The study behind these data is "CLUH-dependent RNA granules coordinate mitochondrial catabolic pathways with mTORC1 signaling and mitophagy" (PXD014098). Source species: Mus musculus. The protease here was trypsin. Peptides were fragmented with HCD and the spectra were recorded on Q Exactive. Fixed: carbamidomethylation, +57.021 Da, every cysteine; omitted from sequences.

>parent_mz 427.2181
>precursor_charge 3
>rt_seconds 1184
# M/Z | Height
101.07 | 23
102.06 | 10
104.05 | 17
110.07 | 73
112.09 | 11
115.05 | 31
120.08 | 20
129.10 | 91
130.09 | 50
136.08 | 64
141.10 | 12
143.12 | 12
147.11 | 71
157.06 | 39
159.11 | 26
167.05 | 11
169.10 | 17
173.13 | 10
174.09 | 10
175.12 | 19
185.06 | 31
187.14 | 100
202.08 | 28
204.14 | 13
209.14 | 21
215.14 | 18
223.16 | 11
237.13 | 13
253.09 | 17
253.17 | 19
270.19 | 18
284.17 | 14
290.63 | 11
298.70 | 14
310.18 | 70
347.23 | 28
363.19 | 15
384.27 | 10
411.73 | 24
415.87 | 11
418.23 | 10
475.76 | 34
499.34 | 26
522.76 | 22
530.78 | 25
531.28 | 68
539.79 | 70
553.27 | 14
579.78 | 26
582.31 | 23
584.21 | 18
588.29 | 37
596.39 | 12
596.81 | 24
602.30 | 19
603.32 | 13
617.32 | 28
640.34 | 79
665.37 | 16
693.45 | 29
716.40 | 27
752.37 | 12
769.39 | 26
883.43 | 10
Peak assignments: 147.11 y1; 310.18 y2; 553.27 y4; 411.73 y6^2; 475.76 y7^2; 539.79 y8^2; 596.81 y9^2; 202.08 b2; 129.10 y1-H2O; 130.09 y1-NH3; 530.78 y8-H2O^2; 531.28 y8-NH3^2; 588.29 y9-NH3^2; 185.06 b2-NH3; 174.09 a2; 101.07 imm Q; 102.06 imm E; 112.09 imm R-NH3; 136.08 imm Y
Peptide matches:
  SNQQRLNEYK - 99%
Modified residues: none | Elemental formula: C53H86N18O19 | Calculated mass: 1278.6317 Da | Error: +0.6 ppm | Backbone bonds with an ion: 7 of 9 | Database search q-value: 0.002 | Protein match: Sarcosine dehydrogenase, mitochondrial (Sardh, Q99LB7) | Taxon: Mus musculus